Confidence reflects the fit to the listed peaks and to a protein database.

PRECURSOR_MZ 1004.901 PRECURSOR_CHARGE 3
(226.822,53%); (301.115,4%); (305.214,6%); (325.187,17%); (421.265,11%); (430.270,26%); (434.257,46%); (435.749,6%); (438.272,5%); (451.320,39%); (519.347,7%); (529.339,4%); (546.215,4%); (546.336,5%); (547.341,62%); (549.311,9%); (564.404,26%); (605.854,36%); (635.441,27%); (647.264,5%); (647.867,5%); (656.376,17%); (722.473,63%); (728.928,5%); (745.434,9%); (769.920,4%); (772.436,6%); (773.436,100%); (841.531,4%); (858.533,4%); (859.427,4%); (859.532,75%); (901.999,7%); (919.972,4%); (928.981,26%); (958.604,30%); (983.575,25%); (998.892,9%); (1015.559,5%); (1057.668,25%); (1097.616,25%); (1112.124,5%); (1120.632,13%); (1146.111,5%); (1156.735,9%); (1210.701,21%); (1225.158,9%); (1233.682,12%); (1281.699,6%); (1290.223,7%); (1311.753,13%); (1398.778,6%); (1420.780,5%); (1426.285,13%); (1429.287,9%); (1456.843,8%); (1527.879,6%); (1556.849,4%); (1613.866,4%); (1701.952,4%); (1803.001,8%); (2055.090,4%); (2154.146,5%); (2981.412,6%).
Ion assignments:
- y1 +K[TMTpro], 451.320
- y2 +L, 564.404
- y3 +A, 635.441
- y4 +S, 722.473
- y5 +H, 859.532
- y5^2, 430.270
- y6 +V, 958.604
- y7 +V, 1057.668
- y7^2, 529.339
- y8 +V, 1156.735
- y11 +GNE, 1456.843
- y11^2, 728.928
- y12 +A, 1527.879
- y14 +SS, 1701.952
- y15 +T, 1803.001
- y15^2, 901.999
- y17^2 +NL, 1015.559
- y19^2 +PL, 1120.632
- y21^2 +PE, 1233.682
- y22^2 +L, 1290.223
- b1 +[TMTpro]-E, 434.257
- b2 +L, 547.341
- b4 +PE, 773.436
- b6 +PL, 983.575
- b7 +N, 1097.616
- b8 +L, 1210.701
- b9 +T, 1311.753
- b10 +S, 1398.778
- b12 +SA, 1556.849
- b13 +G, 1613.866
- b17, 2055.090
- b18 +V, 2154.146
- b19^2 +H, 1146.111
- b21^2 +SA, 1225.158
- b22^2 +L, 1281.699
- y5-H2O, 841.531
- y5-H2O^2, 421.265
- y19-NH3^2, 1112.124
- a2, 519.347
- prec-H2O^3, 998.892
- GNE internal, 301.115
- PLN internal, 325.187
- PLNL internal, 438.272
- intact tag, 305.214
Matches:
1. [TMTpro]-ELPEPLNLTSSAGNEVVVHSALK[TMTpro]	0.99
Modifications: a TMTpro tag on the N-terminus and a TMTpro tag on K23 | Cleavages seen: 19 of 22 | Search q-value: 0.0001 | Organism: Bdellovibrio bacteriovorus | Stretches of unproven order: P3-E4, P5-L6, N14-E15

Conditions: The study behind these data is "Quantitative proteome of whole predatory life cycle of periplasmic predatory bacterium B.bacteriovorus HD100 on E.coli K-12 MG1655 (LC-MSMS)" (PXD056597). The sample under study is from Bdellovibrio bacteriovorus HD100. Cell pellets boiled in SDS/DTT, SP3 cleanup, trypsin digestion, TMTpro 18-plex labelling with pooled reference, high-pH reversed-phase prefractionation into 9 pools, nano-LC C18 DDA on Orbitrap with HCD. Sample details: strain: HD100 and K-12 MG1655; material: cell pellet; genotype: wild type; medium: Ca/HEPES buffer. Peptides were generated by digestion with trypsin. Instrument used: Orbitrap Fusion Lumos.